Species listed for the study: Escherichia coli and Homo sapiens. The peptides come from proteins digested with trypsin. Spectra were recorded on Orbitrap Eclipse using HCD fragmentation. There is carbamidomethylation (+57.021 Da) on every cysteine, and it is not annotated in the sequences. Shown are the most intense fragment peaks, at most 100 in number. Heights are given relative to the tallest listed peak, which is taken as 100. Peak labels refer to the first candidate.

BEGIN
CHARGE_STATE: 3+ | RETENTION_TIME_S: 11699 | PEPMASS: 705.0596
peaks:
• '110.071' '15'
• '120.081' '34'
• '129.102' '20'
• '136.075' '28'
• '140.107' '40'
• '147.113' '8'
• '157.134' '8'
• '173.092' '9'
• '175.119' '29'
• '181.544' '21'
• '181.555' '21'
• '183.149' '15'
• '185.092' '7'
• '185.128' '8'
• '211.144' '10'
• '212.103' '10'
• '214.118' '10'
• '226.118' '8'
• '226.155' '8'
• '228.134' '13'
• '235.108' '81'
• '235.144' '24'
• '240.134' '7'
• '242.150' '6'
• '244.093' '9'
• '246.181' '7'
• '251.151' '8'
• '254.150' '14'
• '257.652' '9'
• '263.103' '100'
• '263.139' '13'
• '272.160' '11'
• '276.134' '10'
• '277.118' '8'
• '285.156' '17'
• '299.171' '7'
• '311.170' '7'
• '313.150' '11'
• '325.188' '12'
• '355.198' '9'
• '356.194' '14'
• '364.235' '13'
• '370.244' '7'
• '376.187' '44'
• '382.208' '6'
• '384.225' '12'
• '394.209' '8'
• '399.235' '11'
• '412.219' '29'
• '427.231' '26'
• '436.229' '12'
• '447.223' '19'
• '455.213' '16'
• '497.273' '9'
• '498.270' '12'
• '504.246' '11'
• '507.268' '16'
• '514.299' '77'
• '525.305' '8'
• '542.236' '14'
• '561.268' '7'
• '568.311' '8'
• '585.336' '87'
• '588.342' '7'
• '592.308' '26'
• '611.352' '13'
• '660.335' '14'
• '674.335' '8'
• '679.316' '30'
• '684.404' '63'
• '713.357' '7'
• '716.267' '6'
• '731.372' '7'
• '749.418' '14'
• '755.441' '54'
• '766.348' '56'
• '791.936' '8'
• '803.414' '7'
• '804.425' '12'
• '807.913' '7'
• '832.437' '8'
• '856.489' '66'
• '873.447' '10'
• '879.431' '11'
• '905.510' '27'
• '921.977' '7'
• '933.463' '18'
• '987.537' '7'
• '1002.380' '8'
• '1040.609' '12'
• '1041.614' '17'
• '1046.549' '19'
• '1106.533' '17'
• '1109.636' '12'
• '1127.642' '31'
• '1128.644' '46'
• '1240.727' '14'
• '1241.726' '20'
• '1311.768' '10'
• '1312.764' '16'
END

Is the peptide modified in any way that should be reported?
Yes, it is modified: propionylation on K13.

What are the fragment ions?
175.12 y1 +R; 514.30 y4 +PIE; 257.65 y4++; 585.34 y5 +A; 684.40 y6 +V; 755.44 y7 +A; 856.49 y8 +T; 1040.61 y9 +K(prop); 1127.64 y10 +S; 1240.73 y11 +I; 1311.77 y12 +A; 263.10 b2 +DF; 376.19 b3 +L; 447.22 b4 +A; 504.25 b5 +G; 561.27 b6 +G; 660.34 b7 +V; 731.37 b8 +A; 873.45 b10 +AA; 905.51 b19++; 399.24 y3-H2O; 497.27 y4-NH3; 568.31 y5-NH3; 1109.64 y10-H2O; 713.36 b8-H2O; 235.11 a2; 157.13 internal LA-CO; 173.09 internal TA; 183.15 internal PI-CO; 185.13 internal LA; 211.14 internal PI; 214.12 internal GGV; 228.13 internal GVA; 242.15 internal LAG; 254.15 internal SK(prop)-H2O; 272.16 internal SK(prop); 285.16 internal AGGV; 299.17 internal LAGG; 120.08 imm. F; 1241.73 y11 13C

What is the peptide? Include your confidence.
DFLAGGVAAAISK(prop)TAVAPIER (90%)

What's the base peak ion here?
The signal at m/z 263.103 corresponds to b2, namely the first 2 residues (DF), charge 1+.